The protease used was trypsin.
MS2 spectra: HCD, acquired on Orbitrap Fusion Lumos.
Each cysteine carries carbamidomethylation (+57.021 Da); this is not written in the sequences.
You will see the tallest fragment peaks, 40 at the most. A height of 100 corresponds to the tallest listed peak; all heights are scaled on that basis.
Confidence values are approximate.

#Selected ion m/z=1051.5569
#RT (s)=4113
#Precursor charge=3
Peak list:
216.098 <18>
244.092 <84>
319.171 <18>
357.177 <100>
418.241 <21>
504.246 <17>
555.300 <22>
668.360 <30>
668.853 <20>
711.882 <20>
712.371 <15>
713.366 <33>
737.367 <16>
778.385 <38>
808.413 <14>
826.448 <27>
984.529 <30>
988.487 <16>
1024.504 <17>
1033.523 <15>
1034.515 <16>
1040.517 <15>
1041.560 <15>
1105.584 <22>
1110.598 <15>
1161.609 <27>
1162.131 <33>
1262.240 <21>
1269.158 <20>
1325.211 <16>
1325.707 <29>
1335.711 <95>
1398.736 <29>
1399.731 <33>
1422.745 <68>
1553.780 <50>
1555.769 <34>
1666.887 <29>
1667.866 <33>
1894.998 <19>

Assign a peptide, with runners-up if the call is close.
NELFLDVLESVNLLMSPQGQVLSAHVSGR
Probability correct: 99%

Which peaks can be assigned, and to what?
a2 at 216.098 | b2 at 244.092 | y3 at 319.171 | b3 at 357.177 | y4 at 418.241 | b4 at 504.246 | y5 at 555.300 | y13^2 at 668.360 | y14^2 at 711.882 | y7 at 713.366 | y8 at 826.448 | y11 at 1110.598 | y22^2 at 1161.609 | y25^2 at 1325.211 | y25^2 M+1 at 1325.707 | y13 at 1335.711 | y26^2 at 1398.736 | y14 at 1422.745 | y15 at 1553.780 | y16 at 1666.887

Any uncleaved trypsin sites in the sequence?
There are none.

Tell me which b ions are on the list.
b2, b3 and b4.

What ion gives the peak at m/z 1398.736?
The identity of the m/z 1398.736 peak is y26^2: the last 26 residues (FLDVLESVNLLMSPQGQVLSAHVSGR), charge 2+.